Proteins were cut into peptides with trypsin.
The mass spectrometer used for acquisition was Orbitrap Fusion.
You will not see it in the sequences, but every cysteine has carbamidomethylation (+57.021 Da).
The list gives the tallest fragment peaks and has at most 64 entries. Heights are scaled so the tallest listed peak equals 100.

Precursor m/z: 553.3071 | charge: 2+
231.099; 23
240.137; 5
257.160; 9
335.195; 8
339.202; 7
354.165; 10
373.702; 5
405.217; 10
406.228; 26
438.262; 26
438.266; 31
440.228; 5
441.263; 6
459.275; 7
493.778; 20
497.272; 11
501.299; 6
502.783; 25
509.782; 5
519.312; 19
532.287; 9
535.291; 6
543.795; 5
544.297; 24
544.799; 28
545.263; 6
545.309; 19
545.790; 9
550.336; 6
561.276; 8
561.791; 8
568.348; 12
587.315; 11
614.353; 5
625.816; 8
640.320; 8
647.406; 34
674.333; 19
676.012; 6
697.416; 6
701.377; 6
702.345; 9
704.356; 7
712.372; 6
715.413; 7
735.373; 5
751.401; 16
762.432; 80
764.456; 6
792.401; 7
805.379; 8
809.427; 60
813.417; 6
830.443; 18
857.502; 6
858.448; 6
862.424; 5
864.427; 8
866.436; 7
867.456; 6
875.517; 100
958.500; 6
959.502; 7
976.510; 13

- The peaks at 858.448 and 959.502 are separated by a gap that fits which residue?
  The distance between the peaks is 101.054, which fits the residue mass of threonine (T), 101.048.

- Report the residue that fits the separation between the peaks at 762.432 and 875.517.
  The residue matching the gap of 113.085 is leucine or isoleucine (L/I), residue mass 113.084.

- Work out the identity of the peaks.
  335.20: y3 +STK; 406.23: y4 +A; 519.31: y5 +I; 647.41: y6 +K; 762.43: y7 +D; 875.52: y8 +L; 438.26: y8(2+); 502.78: y9(2+) +E; 231.10: b2 +TE; 858.45: b8; 959.50: b9 +T; 501.30: y5-H2O; 857.50: y8-H2O; 493.78: y9-H2O(2+); 544.30: prec-H2O(2+); 544.80: prec-NH3(2+)

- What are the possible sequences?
  TELDKIASTK
Assignment confidence: very strong, 99%
Apparently also in the isolation window: KPQLTFDQK (2+, m/z 552.80): 715.41: b6; 751.40: y6; 830.44: b7; 958.50: b8; 976.51: y8